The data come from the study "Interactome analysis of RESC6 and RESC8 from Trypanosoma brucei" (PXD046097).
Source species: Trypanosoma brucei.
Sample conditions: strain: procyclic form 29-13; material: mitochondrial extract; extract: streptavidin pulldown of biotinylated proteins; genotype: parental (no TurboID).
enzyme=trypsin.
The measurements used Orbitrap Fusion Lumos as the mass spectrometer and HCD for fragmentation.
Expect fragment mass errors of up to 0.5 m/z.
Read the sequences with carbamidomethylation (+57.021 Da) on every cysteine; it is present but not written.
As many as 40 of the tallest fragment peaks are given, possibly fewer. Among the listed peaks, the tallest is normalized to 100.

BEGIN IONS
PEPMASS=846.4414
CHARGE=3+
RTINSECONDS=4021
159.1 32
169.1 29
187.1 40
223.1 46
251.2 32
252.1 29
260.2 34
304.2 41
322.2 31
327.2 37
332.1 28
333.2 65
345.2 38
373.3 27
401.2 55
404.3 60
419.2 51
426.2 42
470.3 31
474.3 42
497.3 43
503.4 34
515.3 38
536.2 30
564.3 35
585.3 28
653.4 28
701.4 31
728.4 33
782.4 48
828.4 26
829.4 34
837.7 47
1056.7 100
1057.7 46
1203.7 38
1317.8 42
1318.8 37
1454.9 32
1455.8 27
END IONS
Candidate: EGYSYALLSVHNFPEENITLLK [90%]
PTMs: none
Molecular formula: C117H177N27O36
Theoretical neutral mass: 2536.2850 Da
Precursor mass error: +6.9 ppm
Intensity explained: 46%
Neutral mass: 2536.302 Da
Residues whose order the peaks leave open: E1-G2, Y3-L7, L8-V10, P14-E16, N17-I18, L21-K22
Interpreted peaks: 1056.7 y(9); 419.2 b(4)-H2O; 1057.7 y(9) isotope; 474.3 y(4); 1317.8 y(11); 187.1 b(2); 1203.7 y(10); 1318.8 y(11) isotope; 260.2 y(2); 1454.9 y(12); 159.1 a(2); 322.2 a(3); 701.4 y(6); 169.1 b(2)-H2O; 585.3 y(15)+++; 332.1 b(3)-H2O; 653.4 b(6)-H2O; 373.3 y(3); 1455.8 y(12) isotope